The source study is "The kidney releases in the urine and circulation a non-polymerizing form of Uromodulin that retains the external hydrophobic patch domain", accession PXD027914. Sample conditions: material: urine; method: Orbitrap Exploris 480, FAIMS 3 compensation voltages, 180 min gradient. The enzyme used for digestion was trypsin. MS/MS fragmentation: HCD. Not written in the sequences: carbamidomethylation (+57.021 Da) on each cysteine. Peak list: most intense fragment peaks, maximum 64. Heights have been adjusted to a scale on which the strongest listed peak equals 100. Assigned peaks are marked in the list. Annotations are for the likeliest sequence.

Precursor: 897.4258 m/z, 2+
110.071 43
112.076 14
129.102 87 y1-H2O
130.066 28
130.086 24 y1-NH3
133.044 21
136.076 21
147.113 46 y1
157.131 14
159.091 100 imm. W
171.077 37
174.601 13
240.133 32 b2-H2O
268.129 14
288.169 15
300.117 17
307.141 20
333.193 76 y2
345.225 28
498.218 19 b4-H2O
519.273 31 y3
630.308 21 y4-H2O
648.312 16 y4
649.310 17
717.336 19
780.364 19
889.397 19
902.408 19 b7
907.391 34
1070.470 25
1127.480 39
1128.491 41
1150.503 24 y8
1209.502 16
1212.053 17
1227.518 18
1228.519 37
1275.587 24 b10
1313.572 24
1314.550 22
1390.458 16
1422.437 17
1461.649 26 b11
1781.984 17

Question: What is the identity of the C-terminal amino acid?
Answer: Lysine, written K.

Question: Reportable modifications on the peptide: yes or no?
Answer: No modifications to list.

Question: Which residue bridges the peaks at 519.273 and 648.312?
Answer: Gap 129.039: glutamate (E), residue mass 129.043.

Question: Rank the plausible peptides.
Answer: {"KEEEKEELMEWWK": "firm, 99%"}

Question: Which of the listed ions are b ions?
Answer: b7, b10 and b11.

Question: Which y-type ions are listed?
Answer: y1, y2, y3, y4 and y8.